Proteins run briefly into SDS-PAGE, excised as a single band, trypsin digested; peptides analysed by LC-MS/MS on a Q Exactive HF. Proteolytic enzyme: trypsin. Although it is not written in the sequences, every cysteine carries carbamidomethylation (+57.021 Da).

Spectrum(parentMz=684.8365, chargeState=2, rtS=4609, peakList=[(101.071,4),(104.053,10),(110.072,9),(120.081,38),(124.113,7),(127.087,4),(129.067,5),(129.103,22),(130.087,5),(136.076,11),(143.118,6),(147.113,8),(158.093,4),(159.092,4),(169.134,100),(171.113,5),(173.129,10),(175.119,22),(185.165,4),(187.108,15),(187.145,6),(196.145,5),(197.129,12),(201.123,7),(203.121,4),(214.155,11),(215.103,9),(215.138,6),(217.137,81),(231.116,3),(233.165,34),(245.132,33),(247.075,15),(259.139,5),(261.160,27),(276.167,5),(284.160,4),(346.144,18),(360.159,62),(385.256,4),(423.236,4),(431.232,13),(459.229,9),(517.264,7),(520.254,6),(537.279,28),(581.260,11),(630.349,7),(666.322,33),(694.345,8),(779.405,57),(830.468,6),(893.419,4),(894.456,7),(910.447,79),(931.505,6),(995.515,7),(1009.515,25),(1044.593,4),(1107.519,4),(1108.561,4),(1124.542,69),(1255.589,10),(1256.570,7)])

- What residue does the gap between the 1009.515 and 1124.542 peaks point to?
  Difference 115.027, in line with aspartate (D) (residue mass 115.027).

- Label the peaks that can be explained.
  175.119 is y1+ +R | 276.167 is y2+ +T | 423.236 is y3+ +F | 537.279 is y4+ +N | 666.322 is y5+ +E | 779.405 is y6+ +L | 910.447 is y7+ +M | 1009.515 is y8+ +V | 1124.542 is y9+ +D | 1255.589 is y10+ +M | 245.132 is b2+ +LM | 360.159 is b3+ +D | 459.229 is b4+ +V | 158.093 is y1-NH3+ | 259.139 is y2-NH3+ | 520.254 is y4-NH3+ | 893.419 is y7-NH3+ | 1107.519 is y9-NH3+ | 217.137 is a2+ | 431.232 is a4+ | 187.108 is internal-DV-CO | 203.121 is internal-VM-CO | 215.103 is internal-DV | 231.116 is internal-VM | 247.075 is internal-MD | 346.144 is internal-MDV | 104.053 is immonium M | 120.081 is immonium F

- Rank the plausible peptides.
  LMDVMLENFTR
Confidence: near certain, 99%

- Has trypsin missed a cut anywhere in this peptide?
  None were missed.

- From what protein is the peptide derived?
  Phosphotransferase (DPMN_066707, A0A9D3YXX0), residues 73 to 83.

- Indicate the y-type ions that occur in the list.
  y1, y2, y3, y4, y5, y6, y7, y8, y9 and y10.

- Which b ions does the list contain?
  b2, b3 and b4.